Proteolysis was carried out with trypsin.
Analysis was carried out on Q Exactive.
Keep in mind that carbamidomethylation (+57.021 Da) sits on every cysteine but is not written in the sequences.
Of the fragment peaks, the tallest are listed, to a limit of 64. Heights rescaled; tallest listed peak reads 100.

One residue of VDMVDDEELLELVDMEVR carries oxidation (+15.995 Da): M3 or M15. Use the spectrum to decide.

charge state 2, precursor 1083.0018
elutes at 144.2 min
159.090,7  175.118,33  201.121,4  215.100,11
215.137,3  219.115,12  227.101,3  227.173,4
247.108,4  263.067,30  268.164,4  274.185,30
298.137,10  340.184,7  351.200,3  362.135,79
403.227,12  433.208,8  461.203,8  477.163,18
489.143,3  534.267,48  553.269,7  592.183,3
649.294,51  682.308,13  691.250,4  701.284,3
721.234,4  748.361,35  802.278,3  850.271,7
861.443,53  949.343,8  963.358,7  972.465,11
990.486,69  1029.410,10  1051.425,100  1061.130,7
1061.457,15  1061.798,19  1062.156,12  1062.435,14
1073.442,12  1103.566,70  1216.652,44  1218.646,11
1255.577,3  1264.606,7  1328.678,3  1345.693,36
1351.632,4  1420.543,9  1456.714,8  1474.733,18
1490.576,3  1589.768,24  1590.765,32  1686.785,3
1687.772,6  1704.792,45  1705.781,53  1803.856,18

b3 at 362.135, y8 at 990.486 and y9 at 1103.566: consistent with M3, not with M15. VDM[Oxidation]VDDEELLELVDMEVR, with M3 as the site.

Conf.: 99%
Interpreted peaks: y1 at 175.118, y2 at 274.185, y3 at 403.227, y4 at 534.267, y5 at 649.294, y6 at 748.361, y7 at 861.443, y8 at 990.486, y9 at 1103.566, y10 at 1216.652, y11 at 1345.693, y12 at 1474.733, y13 at 1589.768, y14 at 1704.792, y15 at 1803.856, b2 at 215.100, b3 at 362.135, b4 at 461.203, b6 at 691.250, b8 at 949.343, y11-NH3 at 1328.678, y12-H2O at 1456.714, y14-H2O at 1686.785, y14-NH3 at 1687.772, b3-CH4SO at 298.137, a4 at 433.208, int(M[Oxidation]V-CO) at 219.115, int(LL) at 227.173, int(M[Oxidation]V) at 247.108, int(DM[Oxidation]) at 263.067, int(DM[Oxidation]VD) at 477.163, int(DDEE) at 489.143, y13 isotope at 1590.765